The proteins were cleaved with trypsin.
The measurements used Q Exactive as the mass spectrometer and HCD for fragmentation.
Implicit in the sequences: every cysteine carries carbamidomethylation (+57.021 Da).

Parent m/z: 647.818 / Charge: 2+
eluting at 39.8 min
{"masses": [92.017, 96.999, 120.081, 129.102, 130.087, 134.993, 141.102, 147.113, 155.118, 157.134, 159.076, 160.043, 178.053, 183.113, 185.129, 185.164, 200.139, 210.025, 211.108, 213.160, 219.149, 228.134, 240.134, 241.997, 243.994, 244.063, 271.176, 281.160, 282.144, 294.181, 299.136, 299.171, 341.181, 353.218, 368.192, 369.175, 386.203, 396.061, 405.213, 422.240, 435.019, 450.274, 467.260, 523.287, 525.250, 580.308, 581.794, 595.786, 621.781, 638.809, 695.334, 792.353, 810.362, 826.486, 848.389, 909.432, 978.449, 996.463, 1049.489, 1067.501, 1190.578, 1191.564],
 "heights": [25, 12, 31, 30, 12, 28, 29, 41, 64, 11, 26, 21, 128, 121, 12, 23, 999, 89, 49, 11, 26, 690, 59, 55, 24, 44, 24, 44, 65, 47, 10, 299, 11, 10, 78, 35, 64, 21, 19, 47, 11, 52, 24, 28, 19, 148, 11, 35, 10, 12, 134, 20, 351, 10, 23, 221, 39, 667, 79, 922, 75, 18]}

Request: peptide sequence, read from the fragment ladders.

From precursor m/z 647.818 and charge 2+, the neutral mass comes to 1293.621 Da.

y fragments, read from the C-terminus, starting with one water and one proton (19.018):
y1 147.113: +128.095 = K
y2 294.181: +147.068 = F
y3 422.240: +128.059 = Q
y4 523.287: +101.047 = T
y5 580.308: +57.021 = G
y6 695.334: +115.026 = D
y7 810.362: +115.028 = D
y8 909.432: +99.070 = V
y9 996.463: +87.031 = S
y10 1067.501: +71.038 = A
End of the y ladder to MH+: 227.13 = a mass that would fit A + R, or L/I + N, or Q + V

b series, read from the N-terminus, beginning at a proton (1.007):
b2 228.134: +227.127 = a mass that would fit A + R, or L/I + N, or Q + V
b3 299.171: +71.037 = A
b4 386.203: +87.032 = S

Sequence with mass gaps: [227.127]ASVDDGTQFK.

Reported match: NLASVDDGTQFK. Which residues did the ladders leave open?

- NL: calculated 227.127, observed 227.127
Whole peptide: calculated 1293.620 Da, measured 1293.621.

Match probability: 99%
Fragment ions: a2 = 200.139, y10 = 1067.501, b2 = 228.134, y9 = 996.463, y7 = 810.362, b3 = 299.171, y8 = 909.432, y5 = 580.308, y6 = 695.334, y10-H2O = 1049.489, b4-H2O = 368.192, b3-NH3 = 282.144, b4 = 386.203, b2-NH3 = 211.108, y2 = 294.181, y3 = 422.240, b3-H2O = 281.160, y1 = 147.113, y9-H2O = 978.449, b4-NH3 = 369.175, imm F = 120.081, y1-H2O = 129.102, y4 = 523.287, internal AS = 159.076, b5-H2O = 467.260, a3 = 271.176, y7-H2O = 792.353, y3-NH3 = 405.213, y10-H2O²⁺ = 525.250, internal LA = 185.129, precursor-H2O²⁺ = 638.809, y1-NH3 = 130.087, y11-H2O²⁺ = 581.794, internal LA-CO = 157.134